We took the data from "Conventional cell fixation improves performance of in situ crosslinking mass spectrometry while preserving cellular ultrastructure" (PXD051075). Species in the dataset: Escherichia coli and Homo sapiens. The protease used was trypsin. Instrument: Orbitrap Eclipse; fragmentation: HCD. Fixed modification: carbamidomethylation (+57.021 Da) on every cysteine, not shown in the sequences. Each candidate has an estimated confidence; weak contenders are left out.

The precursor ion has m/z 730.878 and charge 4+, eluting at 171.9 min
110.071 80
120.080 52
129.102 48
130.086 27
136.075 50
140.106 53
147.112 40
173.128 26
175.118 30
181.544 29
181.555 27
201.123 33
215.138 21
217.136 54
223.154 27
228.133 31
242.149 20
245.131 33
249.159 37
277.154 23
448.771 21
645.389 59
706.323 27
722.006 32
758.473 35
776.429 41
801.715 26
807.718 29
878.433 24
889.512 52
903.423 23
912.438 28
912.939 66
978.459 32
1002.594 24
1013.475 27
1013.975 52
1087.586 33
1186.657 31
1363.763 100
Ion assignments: 147.112 [y_1]; 645.389 [y_7]; 758.473 [y_8]; 706.323 [b_11^2+]; 912.438 [b_15^2+]; 1013.475 [b_17^2+]; 129.102 [y_1-18]; 130.086 [y_1-17]; 201.123 [y_2-17]; 242.149 [VAA internal]; 110.071 [imm H]; 1013.975 [b_17^2+ isotope]
Candidate peptides:
- MREVCDEVK(prop)AHLLADMAHISGLVAAK	30%
- something else	70%